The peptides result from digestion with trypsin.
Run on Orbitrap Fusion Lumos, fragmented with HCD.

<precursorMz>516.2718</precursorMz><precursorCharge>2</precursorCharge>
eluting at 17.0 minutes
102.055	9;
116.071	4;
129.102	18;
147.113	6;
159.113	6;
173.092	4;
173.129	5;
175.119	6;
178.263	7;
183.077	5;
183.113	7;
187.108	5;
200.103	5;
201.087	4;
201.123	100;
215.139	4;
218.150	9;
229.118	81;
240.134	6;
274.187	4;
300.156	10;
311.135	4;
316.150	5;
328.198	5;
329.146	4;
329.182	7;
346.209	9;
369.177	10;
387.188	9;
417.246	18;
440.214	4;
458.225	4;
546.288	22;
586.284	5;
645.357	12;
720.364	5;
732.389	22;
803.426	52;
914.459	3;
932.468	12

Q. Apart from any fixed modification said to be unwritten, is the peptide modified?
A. Negative.

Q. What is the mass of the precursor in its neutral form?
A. The calculation (m/z − 1.00728) × 2 returns 1030.529 Da.

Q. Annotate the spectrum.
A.
y(1) 147.113
y(2) 218.150
y(3) 346.209
y(4) 417.246
y(5) 546.288
y(6) 645.357
y(7) 732.389
y(8) 803.426
y(9) 932.468
b(2) 229.118
b(3) 300.156
b(4) 387.188
y(1)-H2O 129.102
y(3)-H2O 328.198
y(3)-NH3 329.182
y(9)-H2O 914.459
y(9)-NH3++ 458.225
b(4)-H2O 369.177
a(2) 201.123
internal SV-CO 159.113
internal EA-CO 173.092
internal EA-H2O 183.077
internal SV 187.108
internal AQ 200.103
internal EA 201.087
internal EAQ-H2O 311.135
internal SVE 316.150
internal EAQ 329.146
imm. E 102.055

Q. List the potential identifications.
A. VEASVEAQAK - confident, 99%